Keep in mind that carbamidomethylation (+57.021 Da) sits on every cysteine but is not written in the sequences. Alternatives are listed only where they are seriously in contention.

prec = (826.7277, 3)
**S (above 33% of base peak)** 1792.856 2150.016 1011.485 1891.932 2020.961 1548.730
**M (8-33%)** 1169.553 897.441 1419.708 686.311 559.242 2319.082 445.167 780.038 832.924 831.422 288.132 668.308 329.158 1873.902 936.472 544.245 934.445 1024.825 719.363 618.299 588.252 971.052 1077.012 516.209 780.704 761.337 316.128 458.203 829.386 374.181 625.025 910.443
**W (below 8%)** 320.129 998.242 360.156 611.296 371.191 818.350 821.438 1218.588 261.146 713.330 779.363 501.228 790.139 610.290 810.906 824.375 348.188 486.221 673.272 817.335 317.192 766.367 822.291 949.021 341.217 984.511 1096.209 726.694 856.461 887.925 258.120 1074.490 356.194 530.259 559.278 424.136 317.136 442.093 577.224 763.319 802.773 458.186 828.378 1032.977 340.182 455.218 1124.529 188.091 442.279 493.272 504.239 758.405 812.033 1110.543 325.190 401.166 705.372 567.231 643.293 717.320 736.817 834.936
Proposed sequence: AAWEEVMLEALEATGHHQEAQK (0.90)
PTMs: none
Theoretical neutral mass: 2477.1645 Da
Error: -1.3 ppm
Explained intensity: 45%
Source protein: Ferritin-like domain protein (CCNA_01806, A0A0H3CAC8)
Stretches of unproven order: A10-L11, E12-T14, G15-K22
Peaks accounted for:
934.445	y(8)+
618.299	y(11)++
1419.708	y(13)+
1548.730	y(14)+
831.422	y(15)++
1792.856	y(16)+
1891.932	y(17)+
2020.961	y(18)+
2150.016	y(19)+
779.363	y(20)+++
329.158	b(3)+
458.203	b(4)+
686.311	b(6)+
766.367	y(14)-NH3++
887.925	y(16)-H2O++
1873.902	y(17)-H2O+
2319.082	y(20)-NH3+
668.308	b(6)-H2O+
288.132	int(WE-CO)
316.128	int(WE)
360.156	int(EVM)
516.209	int(AWEE)

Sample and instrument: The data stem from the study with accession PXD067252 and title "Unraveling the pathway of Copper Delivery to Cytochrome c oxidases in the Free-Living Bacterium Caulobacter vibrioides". The origin of the sample is Caulobacter vibrioides NA1000. Experimental condition: strain: NA1000; material: whole cells. Digested with trypsin. Acquired on timsTOF Pro.